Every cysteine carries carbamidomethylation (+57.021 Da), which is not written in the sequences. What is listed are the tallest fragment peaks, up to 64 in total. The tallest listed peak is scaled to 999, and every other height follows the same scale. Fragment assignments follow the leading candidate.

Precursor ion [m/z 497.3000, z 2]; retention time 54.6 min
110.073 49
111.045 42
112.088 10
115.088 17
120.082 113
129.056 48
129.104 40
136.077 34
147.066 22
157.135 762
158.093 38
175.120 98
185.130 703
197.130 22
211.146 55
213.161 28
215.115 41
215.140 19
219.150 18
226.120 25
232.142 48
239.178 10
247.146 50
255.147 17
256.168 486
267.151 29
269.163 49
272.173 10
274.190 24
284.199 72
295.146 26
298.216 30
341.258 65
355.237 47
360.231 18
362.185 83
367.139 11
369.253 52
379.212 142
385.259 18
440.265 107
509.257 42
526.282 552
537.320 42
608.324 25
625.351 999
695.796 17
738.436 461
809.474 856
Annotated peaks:
y1 175.120
y2 232.142
y3 379.212
y4 526.282
y5 625.351
y6 738.436
y7 809.474
b2 185.130
b3 256.168
b4 369.253
y1-NH3 158.093
y2-NH3 215.115
y3-NH3 362.185
y4-NH3 509.257
y5-NH3 608.324
a2 157.135
a4 341.258
int. IV 213.161
int. VF-CO 219.150
int. VF 247.146
int. FF-CO 267.151
int. AIV 284.199
int. FF 295.146
int. LAI 298.216
int. IVF 360.231
imm. R-NH3 112.088
imm. F 120.082
Candidates:
  ALAIVFFGR (confidence 99%)
Modified residues: none
Formula: C49H76N12O10
Calculated monoisotopic mass: 992.5807 Da
Mass error: +4.7 ppm
Intensity explained: 89%
Cleavages seen: 7 of 8
Source protein: Amine oxidase [copper-containing] 3 (AOC3, Q16853)
Position in protein: 124-132
Species: Homo sapiens
Order not fixed by the main ion series: A1-L2

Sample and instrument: The material is from Homo sapiens. Acquired with HCD fragmentation.